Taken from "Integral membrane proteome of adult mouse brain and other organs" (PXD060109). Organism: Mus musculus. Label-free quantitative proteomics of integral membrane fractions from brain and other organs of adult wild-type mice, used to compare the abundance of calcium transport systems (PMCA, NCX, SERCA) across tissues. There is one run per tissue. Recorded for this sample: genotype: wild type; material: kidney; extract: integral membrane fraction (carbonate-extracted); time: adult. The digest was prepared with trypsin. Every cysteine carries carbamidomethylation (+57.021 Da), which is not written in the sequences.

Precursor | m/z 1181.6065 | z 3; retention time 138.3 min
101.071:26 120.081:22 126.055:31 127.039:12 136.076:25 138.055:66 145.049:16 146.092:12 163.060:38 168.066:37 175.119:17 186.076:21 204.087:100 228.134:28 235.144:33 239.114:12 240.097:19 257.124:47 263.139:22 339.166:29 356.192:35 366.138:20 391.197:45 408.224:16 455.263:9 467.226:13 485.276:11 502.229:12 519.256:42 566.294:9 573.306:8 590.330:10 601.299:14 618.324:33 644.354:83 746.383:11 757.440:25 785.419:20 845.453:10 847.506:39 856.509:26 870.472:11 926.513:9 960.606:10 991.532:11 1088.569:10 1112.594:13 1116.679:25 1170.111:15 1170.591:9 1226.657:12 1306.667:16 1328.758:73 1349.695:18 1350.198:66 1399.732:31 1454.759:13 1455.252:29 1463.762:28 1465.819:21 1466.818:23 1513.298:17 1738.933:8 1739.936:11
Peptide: YVQQVQVSCLDELEICIHPDGVIPTLTFLR
Probability: 0.90
PTMs: only the fixed ones; Chemical formula: C158H252N40O48S2; Calculated monoisotopic mass: 3541.7949 Da; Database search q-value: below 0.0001; Organism: Mus musculus; Residues whose order the peaks leave open: Y1-V2, S8-E14, C16-I17, P19-D20, G21-I23, P24-L29
Peak assignments: 175.119 = y1, 847.506 = y7, 1116.679 = y10, 1328.758 = y12, 1465.819 = y13, 1738.933 = y15, 926.513 = y16(2+), 1349.695 = y23(2+), 263.139 = b2, 391.197 = b3, 519.256 = b4, 618.324 = b5, 746.383 = b6, 845.453 = b7, 502.229 = b4-NH3, 601.299 = b5-NH3, 235.144 = a2, 590.330 = a5, 356.192 = internal VQQ, 455.263 = internal VQQV, 101.071 = Imm-Q, 120.081 = Imm-F, 136.076 = Imm-Y, 1466.818 = y13 13C, 1739.936 = y15 13C